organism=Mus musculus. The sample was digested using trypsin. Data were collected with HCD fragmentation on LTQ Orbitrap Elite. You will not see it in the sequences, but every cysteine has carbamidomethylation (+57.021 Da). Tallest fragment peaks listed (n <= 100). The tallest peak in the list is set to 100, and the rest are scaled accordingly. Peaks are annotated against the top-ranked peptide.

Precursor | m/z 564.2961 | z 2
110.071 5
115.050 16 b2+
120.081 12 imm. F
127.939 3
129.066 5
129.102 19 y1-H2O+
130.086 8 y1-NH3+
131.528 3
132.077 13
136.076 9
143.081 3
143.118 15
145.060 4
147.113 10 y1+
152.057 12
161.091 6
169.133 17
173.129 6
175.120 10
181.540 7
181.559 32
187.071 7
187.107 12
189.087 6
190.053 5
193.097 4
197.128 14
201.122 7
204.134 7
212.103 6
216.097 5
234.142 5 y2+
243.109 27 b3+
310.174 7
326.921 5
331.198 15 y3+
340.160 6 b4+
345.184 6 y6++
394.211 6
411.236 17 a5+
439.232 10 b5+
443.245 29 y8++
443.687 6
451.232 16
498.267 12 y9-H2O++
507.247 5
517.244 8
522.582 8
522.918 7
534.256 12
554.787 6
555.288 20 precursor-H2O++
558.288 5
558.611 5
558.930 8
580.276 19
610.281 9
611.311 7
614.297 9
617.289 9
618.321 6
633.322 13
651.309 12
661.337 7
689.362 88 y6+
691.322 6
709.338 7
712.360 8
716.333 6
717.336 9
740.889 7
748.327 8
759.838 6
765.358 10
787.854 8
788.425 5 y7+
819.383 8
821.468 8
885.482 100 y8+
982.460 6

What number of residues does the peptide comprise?
Its length is 11 residues.

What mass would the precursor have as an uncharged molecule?
1126.578 Da = 2 × (m/z − 1.00728).

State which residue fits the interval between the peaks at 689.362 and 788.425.
Gap of 99.063 observed, consistent with residue mass 99.068 for valine (V).

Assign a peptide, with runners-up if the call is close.
GGQPVPNFPSK
Reliability: 99%

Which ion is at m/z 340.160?
The peak at m/z 340.160 is assigned to b4+, which represents the first 4 residues (GGQP), charge 1+.

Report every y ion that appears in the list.
y1, y2, y3, y6, y7 and y8.

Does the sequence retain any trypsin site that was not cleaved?
Zero missed sites.

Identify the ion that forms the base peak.
Identity of m/z 885.482: y8+ - the last 8 residues (PVPNFPSK), charge 1+.